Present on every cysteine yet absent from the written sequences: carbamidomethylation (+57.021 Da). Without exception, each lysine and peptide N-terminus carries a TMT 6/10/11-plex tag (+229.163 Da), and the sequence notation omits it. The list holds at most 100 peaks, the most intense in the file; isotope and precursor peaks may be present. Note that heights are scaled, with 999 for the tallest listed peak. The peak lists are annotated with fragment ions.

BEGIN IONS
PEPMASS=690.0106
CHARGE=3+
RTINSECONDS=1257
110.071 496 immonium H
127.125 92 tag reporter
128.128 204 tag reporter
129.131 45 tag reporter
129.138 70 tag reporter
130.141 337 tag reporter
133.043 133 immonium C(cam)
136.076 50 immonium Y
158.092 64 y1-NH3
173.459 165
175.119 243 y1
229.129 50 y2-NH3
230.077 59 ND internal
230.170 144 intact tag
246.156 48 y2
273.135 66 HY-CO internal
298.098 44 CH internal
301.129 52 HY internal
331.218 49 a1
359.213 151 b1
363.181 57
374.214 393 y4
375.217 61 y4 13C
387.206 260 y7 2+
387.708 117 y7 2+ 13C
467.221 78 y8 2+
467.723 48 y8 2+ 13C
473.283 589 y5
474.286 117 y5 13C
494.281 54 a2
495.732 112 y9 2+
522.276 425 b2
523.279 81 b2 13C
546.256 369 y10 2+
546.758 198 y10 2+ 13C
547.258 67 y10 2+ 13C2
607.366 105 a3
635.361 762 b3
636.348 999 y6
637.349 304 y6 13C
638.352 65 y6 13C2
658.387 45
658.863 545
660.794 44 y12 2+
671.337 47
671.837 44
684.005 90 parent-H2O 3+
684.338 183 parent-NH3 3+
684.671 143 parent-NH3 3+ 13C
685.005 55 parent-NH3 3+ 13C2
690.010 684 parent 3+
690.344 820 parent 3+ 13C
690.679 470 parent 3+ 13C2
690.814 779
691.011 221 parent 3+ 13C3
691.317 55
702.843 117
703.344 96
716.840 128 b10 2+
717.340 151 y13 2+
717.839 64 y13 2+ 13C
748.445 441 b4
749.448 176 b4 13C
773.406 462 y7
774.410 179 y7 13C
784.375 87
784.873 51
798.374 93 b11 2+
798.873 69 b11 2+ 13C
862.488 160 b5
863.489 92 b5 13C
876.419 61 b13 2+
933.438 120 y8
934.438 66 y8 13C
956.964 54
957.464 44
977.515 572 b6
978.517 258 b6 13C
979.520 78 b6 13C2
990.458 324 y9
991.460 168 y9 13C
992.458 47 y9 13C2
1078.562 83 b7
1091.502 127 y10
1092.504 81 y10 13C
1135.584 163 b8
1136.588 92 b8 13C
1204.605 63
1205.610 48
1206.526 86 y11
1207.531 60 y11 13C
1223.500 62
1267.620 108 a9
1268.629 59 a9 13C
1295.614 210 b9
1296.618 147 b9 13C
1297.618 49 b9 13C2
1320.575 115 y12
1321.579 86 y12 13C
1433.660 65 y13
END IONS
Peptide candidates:
1. EYILNDTGCHYVGAAR	0.99
Modifications: only the fixed ones
Chemical formula: C87[13C]4H139N24[15N]O28S
Calculated mass: 2067.0047 Da
Precursor error: +2.6 ppm
Bonds covered: 15 of 15
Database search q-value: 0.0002
Protein: Protein-glutamine gamma-glutamyltransferase 4 (TGM4, P49221)
Taxon: Homo sapiens
Order not shown by the fragments: none

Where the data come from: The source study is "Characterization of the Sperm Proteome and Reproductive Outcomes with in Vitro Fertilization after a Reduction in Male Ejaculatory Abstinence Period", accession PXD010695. Sample origin: Homo sapiens. Sperm proteins digested with trypsin; label-free LC-MS/MS proteomics and analysis of lysine modifications (trimethyl, butyryl, propionyl, malonyl). Conditions of this sample: material: sperm from semen; clinical group: normal. The digest was prepared with trypsin. Spectra were recorded on Orbitrap Fusion using HCD fragmentation.